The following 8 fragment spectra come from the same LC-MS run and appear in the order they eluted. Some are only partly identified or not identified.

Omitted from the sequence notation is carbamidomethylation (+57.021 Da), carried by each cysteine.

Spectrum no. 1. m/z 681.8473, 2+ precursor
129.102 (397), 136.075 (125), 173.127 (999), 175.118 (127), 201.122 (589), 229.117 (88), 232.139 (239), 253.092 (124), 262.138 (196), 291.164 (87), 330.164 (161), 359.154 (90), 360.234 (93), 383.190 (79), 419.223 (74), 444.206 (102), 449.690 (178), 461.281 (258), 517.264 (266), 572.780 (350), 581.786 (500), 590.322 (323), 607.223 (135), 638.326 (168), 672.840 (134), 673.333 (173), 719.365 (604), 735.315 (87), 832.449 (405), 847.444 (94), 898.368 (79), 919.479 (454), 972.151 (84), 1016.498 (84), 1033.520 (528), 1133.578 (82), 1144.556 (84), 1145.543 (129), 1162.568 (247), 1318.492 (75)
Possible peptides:
1. SLENSLEETKGR - 0.99
Theoretical neutral mass: 1361.6787 Da; Intensity explained: 77%
Fragment matches: a2 at 173.13, y6 at 719.37, b2 at 201.12, y9 at 1033.52, y10++ at 581.79, y8 at 919.48, y7 at 832.45, y10-H2O++ at 572.78, y5 at 590.32, y9++ at 517.26, y4 at 461.28, y10 at 1162.57, y2 at 232.14, parent-NH3++ at 673.33, y11++ at 638.33, b3 at 330.16, parent-H2O++ at 672.84, y10-NH3 at 1145.54, y1 at 175.12, b4 at 444.21, y3 at 360.23, y9-NH3 at 1016.50, y10-H2O at 1144.56

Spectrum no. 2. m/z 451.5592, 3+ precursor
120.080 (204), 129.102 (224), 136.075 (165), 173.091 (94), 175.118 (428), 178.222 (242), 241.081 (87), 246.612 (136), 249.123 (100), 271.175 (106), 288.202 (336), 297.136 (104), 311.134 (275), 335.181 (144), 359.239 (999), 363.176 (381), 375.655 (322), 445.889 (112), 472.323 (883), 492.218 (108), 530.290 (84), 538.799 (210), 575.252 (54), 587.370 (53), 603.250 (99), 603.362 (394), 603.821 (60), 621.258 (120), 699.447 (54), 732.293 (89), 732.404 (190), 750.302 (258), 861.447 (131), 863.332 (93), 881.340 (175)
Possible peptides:
1. KN(-nh3)HEEEMLALR - 0.60
Fragment matches: y3 at 359.24, y4 at 472.32, y1 at 175.12, y5 at 603.36, b3 at 363.18, y2 at 288.20, b6++ at 375.66, b5++ at 311.13, b6 at 750.30, y6 at 732.40, b7 at 881.34, a3 at 335.18, b4++ at 246.61, y7 at 861.45, b5 at 621.26, b4 at 492.22, y2-NH3 at 271.18, b5-H2O at 603.25, b7-H2O at 863.33, b6-H2O at 732.29

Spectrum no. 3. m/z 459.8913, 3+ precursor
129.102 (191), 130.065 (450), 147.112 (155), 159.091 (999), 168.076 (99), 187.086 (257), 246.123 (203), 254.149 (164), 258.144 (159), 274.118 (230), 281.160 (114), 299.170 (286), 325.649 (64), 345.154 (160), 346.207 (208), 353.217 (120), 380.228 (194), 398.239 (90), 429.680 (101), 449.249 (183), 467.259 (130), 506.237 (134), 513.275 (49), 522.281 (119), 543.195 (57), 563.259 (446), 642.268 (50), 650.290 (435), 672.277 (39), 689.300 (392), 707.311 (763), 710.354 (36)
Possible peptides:
1. QGIVSWGSGCAQK - 0.99
Theoretical neutral mass: 1376.6507 Da; Intensity explained: 78%; From protein: Serine protease 1 (PRSS1, P00760)
Fragment matches: imm(W) at 159.09, y7 at 707.31, y5 at 563.26, y6 at 650.29, y7-H2O at 689.30, b3 at 299.17, int(SW) at 274.12, y3 at 346.21, int(SW-CO) at 246.12, b4-H2O at 380.23, y1-H2O at 129.10, y7-H2O++ at 345.15, y2-NH3 at 258.14, y1 at 147.11, y4 at 506.24, b5-H2O at 467.26, b3-H2O at 281.16, b2-H2O at 168.08, b4 at 398.24, y6++ at 325.65, b7-H2O at 710.35

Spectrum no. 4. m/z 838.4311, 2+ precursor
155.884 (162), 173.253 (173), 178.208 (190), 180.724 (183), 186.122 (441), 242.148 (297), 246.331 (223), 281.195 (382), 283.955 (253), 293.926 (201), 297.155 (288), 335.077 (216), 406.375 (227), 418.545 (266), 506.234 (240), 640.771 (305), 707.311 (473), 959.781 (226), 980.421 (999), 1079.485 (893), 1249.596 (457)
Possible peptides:
1. GKLQGIVSWGSGCAQK - 0.90
Theoretical neutral mass: 1674.8512 Da; Intensity explained: 59%; From protein: Serine protease 1 (PRSS1, P00760)
Fragment matches: y9 at 980.42, y10 at 1079.49, y7 at 707.31, y12 at 1249.60, b2 at 186.12, b3-H2O at 281.20, int(LQ) at 242.15, y4 at 506.23

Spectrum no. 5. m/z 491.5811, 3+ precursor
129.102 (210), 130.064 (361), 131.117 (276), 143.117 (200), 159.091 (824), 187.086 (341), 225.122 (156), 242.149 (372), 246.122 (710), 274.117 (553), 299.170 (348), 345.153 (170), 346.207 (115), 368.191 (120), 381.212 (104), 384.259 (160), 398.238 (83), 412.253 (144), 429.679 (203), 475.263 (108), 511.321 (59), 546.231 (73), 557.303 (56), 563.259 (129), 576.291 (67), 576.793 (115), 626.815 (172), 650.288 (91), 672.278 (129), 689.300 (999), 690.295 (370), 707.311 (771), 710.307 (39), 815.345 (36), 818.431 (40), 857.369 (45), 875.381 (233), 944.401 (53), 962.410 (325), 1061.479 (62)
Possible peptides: unknown

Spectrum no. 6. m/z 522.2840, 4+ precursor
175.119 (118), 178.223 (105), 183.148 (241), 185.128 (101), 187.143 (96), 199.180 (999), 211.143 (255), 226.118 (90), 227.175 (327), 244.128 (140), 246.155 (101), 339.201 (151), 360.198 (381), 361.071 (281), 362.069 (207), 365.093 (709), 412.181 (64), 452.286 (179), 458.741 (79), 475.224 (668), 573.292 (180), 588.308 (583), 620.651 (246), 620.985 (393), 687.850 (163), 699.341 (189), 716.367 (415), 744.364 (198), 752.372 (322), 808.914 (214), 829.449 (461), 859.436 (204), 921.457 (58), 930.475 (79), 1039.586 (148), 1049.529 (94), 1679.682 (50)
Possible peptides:
1. IIAATIENAQPILQIDNAR with a sodium ion in place of a proton (+21.982 Da) (unlocalised) - 0.90
From protein: Keratin, type I cytoskeletal 16 (KRT16, P08779)
Fragment matches: a2 at 199.18, y4 at 475.22, y5 at 588.31, y7 at 829.45, y6 at 716.37, y3 at 360.20, b2 at 227.18, y13++ at 752.37, int(PI) at 211.14, int(PI-CO) at 183.15, y14++ at 808.91, y15++ at 859.44, y6-NH3 at 699.34, b5-H2O at 452.29, int(QPI) at 339.20, y9 at 1039.59, int(AAT) at 244.13, y1 at 175.12, y2 at 246.16, int(IA) at 185.13, int(QP) at 226.12, y17++ at 930.48

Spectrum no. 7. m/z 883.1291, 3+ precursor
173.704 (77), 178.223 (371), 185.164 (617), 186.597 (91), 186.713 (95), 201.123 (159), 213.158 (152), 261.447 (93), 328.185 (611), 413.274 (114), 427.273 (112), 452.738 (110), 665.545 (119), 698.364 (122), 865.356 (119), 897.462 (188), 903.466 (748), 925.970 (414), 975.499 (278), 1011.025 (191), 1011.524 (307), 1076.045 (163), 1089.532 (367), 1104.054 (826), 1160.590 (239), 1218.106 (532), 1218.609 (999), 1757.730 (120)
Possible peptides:
1. LVDIGEAVGIVAAQSIGEPGTQLTMR with a sodium ion in place of a proton (+21.982 Da) (unlocalised) - 0.40
Fragment matches: y24++ 13C at 1218.61, y22++ at 1104.05, y8 at 903.47, a2 at 185.16, b3 at 328.19, y24++ at 1218.11, y18++ at 925.97, y20++ 13C at 1011.52, y19++ at 975.50, y23++ at 1160.59, y20++ at 1011.03, y17++ at 897.46, int(SI) at 201.12, b2 at 213.16, b7 at 698.36

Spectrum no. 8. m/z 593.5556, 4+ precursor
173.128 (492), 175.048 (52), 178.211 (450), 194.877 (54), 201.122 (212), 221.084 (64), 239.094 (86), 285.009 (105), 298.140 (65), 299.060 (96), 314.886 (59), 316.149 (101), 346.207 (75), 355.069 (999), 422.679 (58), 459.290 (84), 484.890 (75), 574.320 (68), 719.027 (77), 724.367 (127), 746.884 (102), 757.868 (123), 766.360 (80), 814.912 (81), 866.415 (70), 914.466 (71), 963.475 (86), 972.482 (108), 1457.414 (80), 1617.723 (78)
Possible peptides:
1. SLDLDSIIAEVKAQYEDIAQK, carrying a sodium ion in place of a proton (+21.982 Da) at an undetermined site - 0.40
Fragment matches: a2 at 173.13, b2 at 201.12, y19+++ at 724.37, y13++ at 757.87, b3 at 316.15, y17-NH3++ at 963.48, y4 at 459.29, y3 at 346.21, y16++ at 914.47, y7 at 866.42, y5 at 574.32, b3-H2O at 298.14

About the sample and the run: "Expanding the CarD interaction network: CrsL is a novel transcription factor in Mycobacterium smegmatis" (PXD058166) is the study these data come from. The sample was sourced from Mycolicibacterium smegmatis. Sample details: material: cells; genotype: CarD-FLAG; treatment: anhydrotetracycline induction; dose: 1 ng/mL anhydrotetracycline; time: exponential phase (6 h); medium: Middlebrook 7H9 with 0.2% glycerol and 0.05% Tween 80; extract: anti-FLAG immunoprecipitation eluate. Enzyme: trypsin. The measurements used Orbitrap Fusion Lumos as the mass spectrometer and HCD for fragmentation.